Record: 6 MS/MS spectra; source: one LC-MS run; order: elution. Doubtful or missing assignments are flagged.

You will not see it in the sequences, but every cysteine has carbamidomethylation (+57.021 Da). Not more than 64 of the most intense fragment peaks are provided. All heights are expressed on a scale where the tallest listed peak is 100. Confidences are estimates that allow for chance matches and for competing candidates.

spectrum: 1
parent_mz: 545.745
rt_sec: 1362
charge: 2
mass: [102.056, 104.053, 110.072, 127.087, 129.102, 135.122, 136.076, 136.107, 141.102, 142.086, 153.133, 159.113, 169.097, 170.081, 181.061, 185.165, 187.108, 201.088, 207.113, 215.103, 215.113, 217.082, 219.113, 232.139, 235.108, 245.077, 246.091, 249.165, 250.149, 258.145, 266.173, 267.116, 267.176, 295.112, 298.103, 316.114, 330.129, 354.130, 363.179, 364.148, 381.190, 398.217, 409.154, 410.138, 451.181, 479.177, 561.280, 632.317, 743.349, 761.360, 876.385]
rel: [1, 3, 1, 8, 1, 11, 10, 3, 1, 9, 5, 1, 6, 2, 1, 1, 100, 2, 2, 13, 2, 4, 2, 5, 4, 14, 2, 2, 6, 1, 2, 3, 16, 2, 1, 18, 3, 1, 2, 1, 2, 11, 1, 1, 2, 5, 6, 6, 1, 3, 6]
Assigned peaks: 187.108 -> a2, 316.114 -> internal-DEA, 267.176 -> y2, 245.077 -> internal-DE, 215.103 -> b2, 135.122 -> y1-H2O, 398.217 -> y3, 136.076 -> imm Y, 876.385 -> y7, 561.280 -> y4, 250.149 -> y2-NH3, 632.317 -> y5, 153.133 -> y1, 479.177 -> internal-DEAY, 217.082 -> internal-DE-CO, 235.108 -> internal-AY, 330.129 -> b3, 267.116 -> internal-YM-CO, 104.053 -> imm M, 761.360 -> y6, 136.107 -> y1-NH3, 246.091 -> internal-MN, 249.165 -> y2-H2O, 295.112 -> internal-YM, 207.113 -> internal-AY-CO, 201.088 -> internal-EA, 364.148 -> internal-EAY, 102.056 -> imm E, 743.349 -> y6-H2O, 298.103 -> internal-DEA-H2O, 409.154 -> internal-YMN
Putative peptide: DVDEAYMNK(+6.02) (99%)
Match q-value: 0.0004

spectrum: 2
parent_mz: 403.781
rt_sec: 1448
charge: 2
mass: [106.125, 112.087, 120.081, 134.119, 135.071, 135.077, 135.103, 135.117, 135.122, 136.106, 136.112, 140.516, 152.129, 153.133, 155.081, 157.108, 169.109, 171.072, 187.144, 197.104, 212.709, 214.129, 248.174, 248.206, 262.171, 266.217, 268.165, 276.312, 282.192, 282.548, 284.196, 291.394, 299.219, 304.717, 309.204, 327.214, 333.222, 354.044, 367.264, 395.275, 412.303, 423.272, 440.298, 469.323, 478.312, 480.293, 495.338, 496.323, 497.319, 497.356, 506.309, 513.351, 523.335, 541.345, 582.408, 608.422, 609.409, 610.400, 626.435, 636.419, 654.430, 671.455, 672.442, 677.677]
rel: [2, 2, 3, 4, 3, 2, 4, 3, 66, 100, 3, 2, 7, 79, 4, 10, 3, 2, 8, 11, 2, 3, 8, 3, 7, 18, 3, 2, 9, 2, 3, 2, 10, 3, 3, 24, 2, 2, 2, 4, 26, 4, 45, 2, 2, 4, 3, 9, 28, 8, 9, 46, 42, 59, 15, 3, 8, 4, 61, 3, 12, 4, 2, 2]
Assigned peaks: 136.106 -> y1-NH3, 153.133 -> y1, 135.122 -> y1-H2O, 626.435 -> a6, 541.345 -> b5, 513.351 -> a5, 440.298 -> b4, 523.335 -> b5-H2O, 412.303 -> a4, 266.217 -> y2, 654.430 -> b6, 262.171 -> b5-H2O^2, 395.275 -> precursor-NH3^2, 423.272 -> b4-NH3, 636.419 -> b6-H2O, 248.206 -> y2-H2O, 672.442 -> y6, 367.264 -> y3
Putative peptide: K(+6.02)NK(+6.02)GTLK(+6.02) (75%)

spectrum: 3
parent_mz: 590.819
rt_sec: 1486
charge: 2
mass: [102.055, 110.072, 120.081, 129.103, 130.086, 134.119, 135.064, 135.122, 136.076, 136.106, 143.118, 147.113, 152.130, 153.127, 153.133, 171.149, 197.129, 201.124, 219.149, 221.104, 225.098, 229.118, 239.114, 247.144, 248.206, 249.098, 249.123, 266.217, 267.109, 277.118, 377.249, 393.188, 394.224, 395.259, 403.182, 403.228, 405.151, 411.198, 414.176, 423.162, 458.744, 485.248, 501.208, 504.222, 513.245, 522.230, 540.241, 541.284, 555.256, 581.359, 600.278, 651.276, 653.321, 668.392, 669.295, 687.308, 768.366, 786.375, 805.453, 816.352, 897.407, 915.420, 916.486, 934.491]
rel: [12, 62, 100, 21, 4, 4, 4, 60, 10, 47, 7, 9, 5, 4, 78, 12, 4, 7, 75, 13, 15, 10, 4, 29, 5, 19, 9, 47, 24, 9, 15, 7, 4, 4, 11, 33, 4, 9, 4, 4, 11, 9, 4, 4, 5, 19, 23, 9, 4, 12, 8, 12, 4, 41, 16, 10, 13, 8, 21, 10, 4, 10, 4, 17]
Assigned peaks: 120.081 -> imm F, 153.133 -> y1, 219.149 -> a2, 110.072 -> imm H, 135.122 -> y1-H2O, 266.217 -> y2, 136.106 -> y1-NH3, 668.392 -> y6, 403.228 -> y7^2, 247.144 -> b2, 267.109 -> internal-EH, 805.453 -> y7, 249.098 -> internal-EH-H2O, 934.491 -> y8, 669.295 -> b6-H2O, 225.098 -> internal-HS, 377.249 -> y3-H2O, 768.366 -> b7-H2O, 102.055 -> imm E, 581.359 -> y5, 403.182 -> internal-SSVE, 458.744 -> y8-H2O^2, 915.420 -> b8, 687.308 -> b6, 229.118 -> internal-VE, 541.284 -> y9^2, 249.123 -> internal-FE-CO, 277.118 -> internal-FE, 411.198 -> internal-HSSV, 485.248 -> a4, 786.375 -> b7, 600.278 -> b5, 201.124 -> internal-VE-CO, 248.206 -> y2-H2O, 513.245 -> b4, 414.176 -> internal-FEH, 916.486 -> y8-H2O, 395.259 -> y3, 501.208 -> internal-FEHS, 897.407 -> b8-H2O, 394.224 -> y7-H2O^2, 239.114 -> internal-EH-CO
Putative peptide: VFEHSSVELK(+6.02) (99%)
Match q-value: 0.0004

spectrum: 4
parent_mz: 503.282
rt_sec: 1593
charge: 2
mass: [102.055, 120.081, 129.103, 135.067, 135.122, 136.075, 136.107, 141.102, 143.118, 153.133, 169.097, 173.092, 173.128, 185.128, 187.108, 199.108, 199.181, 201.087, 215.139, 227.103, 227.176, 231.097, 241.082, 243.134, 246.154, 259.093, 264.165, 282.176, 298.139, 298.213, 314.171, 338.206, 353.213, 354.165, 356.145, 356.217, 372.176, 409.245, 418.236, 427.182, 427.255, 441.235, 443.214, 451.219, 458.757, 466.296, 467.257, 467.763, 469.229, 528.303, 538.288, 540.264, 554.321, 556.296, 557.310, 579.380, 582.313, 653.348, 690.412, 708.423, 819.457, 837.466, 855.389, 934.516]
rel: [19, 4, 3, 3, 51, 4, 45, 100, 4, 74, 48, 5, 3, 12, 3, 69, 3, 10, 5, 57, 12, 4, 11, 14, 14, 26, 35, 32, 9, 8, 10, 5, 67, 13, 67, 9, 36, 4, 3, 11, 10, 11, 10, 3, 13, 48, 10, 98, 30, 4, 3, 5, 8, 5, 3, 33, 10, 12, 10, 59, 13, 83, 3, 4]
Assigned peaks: 141.102 -> a2, 467.763 -> y8^2, 837.466 -> y7, 153.133 -> y1, 199.108 -> internal-PE-CO, 356.145 -> internal-PEE, 353.213 -> y3, 708.423 -> y6, 227.103 -> internal-PE, 135.122 -> y1-H2O, 466.296 -> y4, 169.097 -> b2, 136.107 -> y1-NH3, 372.176 -> internal-EEI, 264.165 -> y2-H2O, 579.380 -> y5, 282.176 -> y2, 469.229 -> internal-PEEI, 259.093 -> internal-EE, 102.055 -> imm E, 243.134 -> internal-EI, 354.165 -> internal-EEI-H2O, 819.457 -> y7-H2O, 458.757 -> y8-H2O^2, 227.176 -> internal-IL, 185.128 -> internal-LA, 653.348 -> b6, 427.182 -> b4, 241.082 -> internal-EE-H2O, 582.313 -> internal-PEEIL, 690.412 -> y6-H2O, 314.171 -> internal-LAE, 427.255 -> internal-EILA, 201.087 -> internal-AE, 298.139 -> b3, 356.217 -> internal-EIL, 298.213 -> internal-ILA, 540.264 -> b5, 173.092 -> internal-AE-CO, 338.206 -> internal-EIL-H2O, 215.139 -> internal-EI-CO, 934.516 -> y8, 231.097 -> internal-EE-CO, 199.181 -> internal-IL-CO
Putative peptide: APEEILAEK(+6.02) (99%)
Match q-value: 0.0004

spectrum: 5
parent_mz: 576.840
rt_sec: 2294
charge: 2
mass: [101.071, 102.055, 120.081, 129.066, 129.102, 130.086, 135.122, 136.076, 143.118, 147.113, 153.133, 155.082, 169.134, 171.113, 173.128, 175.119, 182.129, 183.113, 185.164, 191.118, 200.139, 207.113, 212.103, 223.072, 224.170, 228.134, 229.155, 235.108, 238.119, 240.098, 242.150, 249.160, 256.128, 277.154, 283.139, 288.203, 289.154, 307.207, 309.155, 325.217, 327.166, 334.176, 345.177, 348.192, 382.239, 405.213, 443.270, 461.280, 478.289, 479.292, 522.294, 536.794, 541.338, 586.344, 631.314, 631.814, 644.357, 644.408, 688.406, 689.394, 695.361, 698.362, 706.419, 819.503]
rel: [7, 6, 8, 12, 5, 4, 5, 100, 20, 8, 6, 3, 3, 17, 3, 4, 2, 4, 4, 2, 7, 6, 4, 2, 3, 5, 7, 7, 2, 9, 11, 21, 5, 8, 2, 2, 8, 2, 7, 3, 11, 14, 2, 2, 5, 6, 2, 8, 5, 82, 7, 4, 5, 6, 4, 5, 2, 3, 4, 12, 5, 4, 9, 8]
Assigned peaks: 136.076 -> imm Y, 479.292 -> y5, 249.160 -> internal-YL-CO, 143.118 -> a2, 171.113 -> b2, 334.176 -> b3, 689.394 -> y7-NH3, 327.166 -> internal-PGTA, 242.150 -> internal-LQ, 706.419 -> y7, 461.280 -> y5-H2O, 277.154 -> internal-YL, 819.503 -> y8, 101.071 -> imm Q, 235.108 -> internal-AY, 200.139 -> internal-QV-CO, 153.133 -> y1, 207.113 -> internal-AY-CO, 405.213 -> internal-YLQ, 135.122 -> y1-H2O, 256.128 -> internal-PGT, 382.239 -> y4, 228.134 -> internal-QV, 688.406 -> y7-H2O, 325.217 -> y3, 155.082 -> internal-PG, 224.170 -> y2, 348.192 -> internal-AYL, 238.119 -> internal-PGT-H2O, 307.207 -> y3-H2O
Putative peptide: VAYLQVPGTAK(+6.02) (99%)
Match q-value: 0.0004

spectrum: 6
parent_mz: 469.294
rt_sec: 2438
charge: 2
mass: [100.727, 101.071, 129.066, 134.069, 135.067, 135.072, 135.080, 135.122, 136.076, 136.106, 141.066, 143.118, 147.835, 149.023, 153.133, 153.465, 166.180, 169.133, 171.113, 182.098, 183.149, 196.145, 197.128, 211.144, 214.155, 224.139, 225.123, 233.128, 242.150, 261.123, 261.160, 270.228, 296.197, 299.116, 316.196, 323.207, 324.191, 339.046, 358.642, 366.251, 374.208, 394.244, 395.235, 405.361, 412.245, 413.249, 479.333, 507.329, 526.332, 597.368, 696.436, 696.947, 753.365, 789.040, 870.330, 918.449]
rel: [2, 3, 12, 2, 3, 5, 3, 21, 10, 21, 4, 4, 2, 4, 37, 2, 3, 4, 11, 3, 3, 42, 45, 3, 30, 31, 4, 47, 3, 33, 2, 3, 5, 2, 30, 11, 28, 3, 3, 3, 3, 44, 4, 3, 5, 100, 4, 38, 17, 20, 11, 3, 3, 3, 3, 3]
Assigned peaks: 413.249 -> y3, 233.128 -> internal-PY-CO, 394.244 -> b4-H2O, 507.329 -> b5-H2O, 153.133 -> y1, 261.123 -> internal-PY, 224.139 -> b2-H2O, 316.196 -> y2, 214.155 -> a2, 324.191 -> b3-NH3, 136.106 -> y1-NH3, 135.122 -> y1-H2O, 597.368 -> y5, 526.332 -> y4, 323.207 -> b3-H2O, 171.113 -> internal-VA, 696.436 -> y6, 136.076 -> imm Y, 225.123 -> b2-NH3, 143.118 -> internal-VA-CO, 395.235 -> y3-H2O, 183.149 -> internal-LP-CO, 211.144 -> internal-LP, 101.071 -> a1, 374.208 -> internal-LPY, 242.150 -> b2
Putative peptide: QLVALPYK(+6.02) (99%)
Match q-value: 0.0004

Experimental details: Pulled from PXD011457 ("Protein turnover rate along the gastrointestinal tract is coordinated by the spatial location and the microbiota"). The sample material stems from Mus musculus. The study measures protein turnover and expression of intestinal epithelial cell proteins in mice by in vivo stable isotope labelling over time. Five intestinal segments are compared, and germ-free mice are compared with conventionally raised mice. Conditions of this sample: treatment: germ-free. The proteins underwent trypsin digestion. Dissociation method: HCD.